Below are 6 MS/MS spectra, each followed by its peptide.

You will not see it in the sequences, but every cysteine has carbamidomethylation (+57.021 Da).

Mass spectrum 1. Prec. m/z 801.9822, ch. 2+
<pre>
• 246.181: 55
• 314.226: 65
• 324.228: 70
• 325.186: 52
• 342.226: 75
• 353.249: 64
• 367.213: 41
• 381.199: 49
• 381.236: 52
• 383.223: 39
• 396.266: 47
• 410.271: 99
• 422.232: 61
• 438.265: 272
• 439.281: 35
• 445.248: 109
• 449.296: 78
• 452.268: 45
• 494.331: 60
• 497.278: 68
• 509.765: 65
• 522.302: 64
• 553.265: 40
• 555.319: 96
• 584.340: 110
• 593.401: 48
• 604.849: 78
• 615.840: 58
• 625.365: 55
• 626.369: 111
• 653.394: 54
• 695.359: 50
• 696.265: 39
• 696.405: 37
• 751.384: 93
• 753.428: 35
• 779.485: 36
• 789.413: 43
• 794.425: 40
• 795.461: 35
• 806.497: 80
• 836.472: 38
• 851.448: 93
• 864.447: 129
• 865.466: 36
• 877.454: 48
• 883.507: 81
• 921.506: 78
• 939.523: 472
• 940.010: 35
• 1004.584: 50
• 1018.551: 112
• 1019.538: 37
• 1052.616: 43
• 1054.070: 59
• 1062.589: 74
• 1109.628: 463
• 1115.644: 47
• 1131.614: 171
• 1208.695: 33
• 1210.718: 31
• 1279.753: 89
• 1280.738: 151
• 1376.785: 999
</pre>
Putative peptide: LLPAVGIGSVAHELVK - 0.99
Formula: C74H127N19O20 | Theoretical neutral mass: 1601.9505 Da | Share of listed intensity explained: 45% | Cleavages seen: 11 of 15 | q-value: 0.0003
Peaks accounted for: y(2) 246.181, y(5) 625.365, y(6) 696.405, y(7) 795.461, y(9) 939.523, y(10) 1052.616, y(11) 1109.628, y(11)(2+) 555.319, y(12) 1208.695, y(12)(2+) 604.849, y(14) 1376.785, b(3) 324.228, b(5) 494.331, b(12) 1115.644, y(8)-17 865.466, y(9)-18 921.506, int PAVG 325.186

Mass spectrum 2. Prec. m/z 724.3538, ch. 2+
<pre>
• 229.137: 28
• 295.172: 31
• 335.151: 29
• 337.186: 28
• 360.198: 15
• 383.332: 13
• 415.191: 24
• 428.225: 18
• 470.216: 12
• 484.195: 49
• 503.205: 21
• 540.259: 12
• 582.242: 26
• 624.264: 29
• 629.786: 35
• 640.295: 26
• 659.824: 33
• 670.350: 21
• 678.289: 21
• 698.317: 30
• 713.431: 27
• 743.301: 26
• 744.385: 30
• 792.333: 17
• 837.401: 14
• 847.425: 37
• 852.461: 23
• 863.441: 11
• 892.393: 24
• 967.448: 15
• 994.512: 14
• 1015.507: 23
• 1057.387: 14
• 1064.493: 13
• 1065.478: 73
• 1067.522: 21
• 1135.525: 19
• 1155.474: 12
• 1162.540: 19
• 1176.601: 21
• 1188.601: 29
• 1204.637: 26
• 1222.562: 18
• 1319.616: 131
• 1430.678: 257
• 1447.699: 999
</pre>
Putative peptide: KPSAPMEGLTTCR - 0.90
Formula: C59H102N18O20S2 | Theoretical neutral mass: 1446.6959 Da | Share of listed intensity explained: 10% | Cleavages seen: 6 of 12 | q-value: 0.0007
Peaks accounted for: y(2) 335.151, y(8) 967.448, y(9) 1064.493, y(10) 1135.525, y(11) 1222.562, y(12) 1319.616, b(10)-18 994.512

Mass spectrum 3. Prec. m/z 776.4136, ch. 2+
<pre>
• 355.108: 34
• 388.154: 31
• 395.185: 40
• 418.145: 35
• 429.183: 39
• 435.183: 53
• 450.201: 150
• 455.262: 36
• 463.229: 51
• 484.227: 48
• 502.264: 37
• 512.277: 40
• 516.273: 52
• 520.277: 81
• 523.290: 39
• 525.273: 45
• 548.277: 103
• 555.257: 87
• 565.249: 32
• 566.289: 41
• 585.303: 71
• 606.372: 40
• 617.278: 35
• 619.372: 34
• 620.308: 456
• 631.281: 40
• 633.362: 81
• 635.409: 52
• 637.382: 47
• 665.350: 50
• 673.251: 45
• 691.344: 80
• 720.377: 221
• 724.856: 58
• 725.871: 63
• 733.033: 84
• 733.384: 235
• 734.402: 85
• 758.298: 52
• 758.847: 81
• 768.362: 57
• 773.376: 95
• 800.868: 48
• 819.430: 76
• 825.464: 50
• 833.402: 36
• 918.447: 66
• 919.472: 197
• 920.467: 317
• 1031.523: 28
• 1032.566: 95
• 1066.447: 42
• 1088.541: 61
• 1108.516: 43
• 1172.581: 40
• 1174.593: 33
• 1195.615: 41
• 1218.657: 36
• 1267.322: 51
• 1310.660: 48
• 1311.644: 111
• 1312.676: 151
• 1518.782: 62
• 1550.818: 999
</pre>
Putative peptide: IKDYLWLGLDGMK - 0.99
Formula: C73H114N16O19S | Theoretical neutral mass: 1550.8167 Da | Share of listed intensity explained: 26% | Cleavages seen: 7 of 12 | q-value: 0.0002
Peaks accounted for: y(4) 450.201, y(6) 620.308, y(7) 733.384, y(8) 919.472, y(9) 1032.566, y(10) 1195.615, y(11) 1310.660, b(4) 520.277, b(5) 633.362, b(6) 819.430, b(4)-18 502.264

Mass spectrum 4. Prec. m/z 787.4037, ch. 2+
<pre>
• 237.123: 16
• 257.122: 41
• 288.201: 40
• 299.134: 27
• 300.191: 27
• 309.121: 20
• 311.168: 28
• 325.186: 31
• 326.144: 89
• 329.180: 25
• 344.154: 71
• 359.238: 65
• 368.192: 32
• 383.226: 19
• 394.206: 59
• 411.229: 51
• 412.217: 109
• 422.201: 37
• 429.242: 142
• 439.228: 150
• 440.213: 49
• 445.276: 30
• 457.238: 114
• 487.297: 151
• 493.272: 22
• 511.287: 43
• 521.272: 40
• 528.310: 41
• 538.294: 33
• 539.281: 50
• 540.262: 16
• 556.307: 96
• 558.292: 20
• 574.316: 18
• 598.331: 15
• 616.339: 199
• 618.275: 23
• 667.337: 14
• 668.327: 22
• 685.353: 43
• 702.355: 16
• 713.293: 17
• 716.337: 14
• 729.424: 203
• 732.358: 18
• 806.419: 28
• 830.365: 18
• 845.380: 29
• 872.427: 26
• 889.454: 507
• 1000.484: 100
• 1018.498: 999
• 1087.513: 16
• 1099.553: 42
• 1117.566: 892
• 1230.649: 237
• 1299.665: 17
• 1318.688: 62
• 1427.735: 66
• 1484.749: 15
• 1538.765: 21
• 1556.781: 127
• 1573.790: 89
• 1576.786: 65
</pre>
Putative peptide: AGQSLVECLEQALR - 0.99
Formula: C65H112N20O23S | Theoretical neutral mass: 1572.7930 Da | Share of listed intensity explained: 83% | Cleavages seen: 10 of 13 | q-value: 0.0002
Peaks accounted for: y(2) 288.201, y(3) 359.238, y(4) 487.297, y(5) 616.339, y(6) 729.424, y(7) 889.454, y(8) 1018.498, y(9) 1117.566, y(10) 1230.649, b(3) 257.122, b(4) 344.154, b(5) 457.238, b(6) 556.307, b(7) 685.353, b(8) 845.380, b(10) 1087.513, y(5)-18 598.331, y(7)-17 872.427, y(8)-18 1000.484, y(9)-18 1099.553, y(11)-18 1299.665, y(12)-18 1427.735, y(13)-18 1484.749, b(4)-18 326.144, b(5)-18 439.228, b(5)-17 440.213, b(6)-18 538.294, b(6)-17 539.281, b(7)-18 667.337, b(7)-17 668.327, a(5) 429.242, a(6) 528.310, precursor 1573.790, int SLV 300.191, int QSL-18 311.168, int QSL 329.180

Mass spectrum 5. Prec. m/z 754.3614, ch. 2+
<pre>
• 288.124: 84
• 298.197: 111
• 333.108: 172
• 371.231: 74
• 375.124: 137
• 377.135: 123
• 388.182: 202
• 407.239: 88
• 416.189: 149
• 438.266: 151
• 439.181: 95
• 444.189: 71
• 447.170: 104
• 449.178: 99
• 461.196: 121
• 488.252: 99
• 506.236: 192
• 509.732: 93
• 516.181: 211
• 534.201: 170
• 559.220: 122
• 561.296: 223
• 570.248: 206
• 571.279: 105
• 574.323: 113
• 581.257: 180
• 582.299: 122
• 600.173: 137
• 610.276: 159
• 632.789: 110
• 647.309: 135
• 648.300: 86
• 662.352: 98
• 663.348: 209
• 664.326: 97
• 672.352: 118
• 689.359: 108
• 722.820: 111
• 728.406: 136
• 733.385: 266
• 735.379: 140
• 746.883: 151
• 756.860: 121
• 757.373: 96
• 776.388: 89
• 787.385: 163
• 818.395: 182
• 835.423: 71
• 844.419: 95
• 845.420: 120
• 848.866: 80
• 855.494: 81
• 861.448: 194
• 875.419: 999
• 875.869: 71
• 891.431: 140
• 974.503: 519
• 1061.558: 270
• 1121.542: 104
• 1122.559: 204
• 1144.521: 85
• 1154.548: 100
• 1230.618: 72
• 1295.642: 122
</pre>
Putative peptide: MEWSIQATTNAQK - 0.99
Formula: C64H102N18O22S | Theoretical neutral mass: 1506.7137 Da | Share of listed intensity explained: 19% | Cleavages seen: 6 of 12 | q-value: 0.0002
Peaks accounted for: y(5) 561.296, y(6) 662.352, y(7) 733.385, y(8) 861.448, y(10) 1061.558, b(3) 447.170, b(4) 534.201, y(8)-17 844.419, y(11)-17 1230.618, b(4)-18 516.181, b(10)-18 1144.521

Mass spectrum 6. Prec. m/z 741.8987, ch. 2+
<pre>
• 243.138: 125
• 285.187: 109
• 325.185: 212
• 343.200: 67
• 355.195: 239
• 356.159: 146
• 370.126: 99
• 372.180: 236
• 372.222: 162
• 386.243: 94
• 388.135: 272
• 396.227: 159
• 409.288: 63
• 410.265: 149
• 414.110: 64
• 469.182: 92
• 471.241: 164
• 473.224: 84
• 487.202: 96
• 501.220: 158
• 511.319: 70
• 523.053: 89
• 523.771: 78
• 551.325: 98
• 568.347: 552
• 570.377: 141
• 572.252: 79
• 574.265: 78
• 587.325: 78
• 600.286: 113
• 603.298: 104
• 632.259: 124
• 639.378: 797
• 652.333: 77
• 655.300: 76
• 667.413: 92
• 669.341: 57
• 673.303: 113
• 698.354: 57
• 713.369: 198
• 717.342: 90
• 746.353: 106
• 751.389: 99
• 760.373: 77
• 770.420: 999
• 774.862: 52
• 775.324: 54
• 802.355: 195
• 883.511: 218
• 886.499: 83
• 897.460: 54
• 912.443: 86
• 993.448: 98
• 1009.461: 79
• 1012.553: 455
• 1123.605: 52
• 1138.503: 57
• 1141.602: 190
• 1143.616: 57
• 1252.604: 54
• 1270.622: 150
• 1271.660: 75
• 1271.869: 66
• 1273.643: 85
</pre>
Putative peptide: VIEEELMAPVQPK - 0.99
Formula: C66H111N15O21S | Theoretical neutral mass: 1481.7800 Da | Share of listed intensity explained: 55% | Cleavages seen: 8 of 12 | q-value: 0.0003
Peaks accounted for: y(3) 372.222, y(5) 568.347, y(6) 639.378, y(7) 770.420, y(8) 883.511, y(9) 1012.553, y(10) 1141.602, y(11) 1270.622, b(4) 471.241, b(5) 600.286, b(6) 713.369, y(3)-17 355.195, y(5)-17 551.325, y(11)-18 1252.604, int PVQ 325.185, int EEE-18 370.126, int EEE 388.135, int IEEE 501.220

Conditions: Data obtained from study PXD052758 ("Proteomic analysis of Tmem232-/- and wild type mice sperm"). Sample from Mus musculus. Sperm lysed in 8 M urea with protease inhibitors, sonicated, BCA-quantified, trypsin-digested, TMT-labelled; UPLC coupled to timsTOF Pro; MaxQuant search against UniProt mouse. The protease here was trypsin. MS/MS acquired on timsTOF Pro. Fragment m/z values are singly charged equivalents where a charge could be assigned, and as recorded otherwise.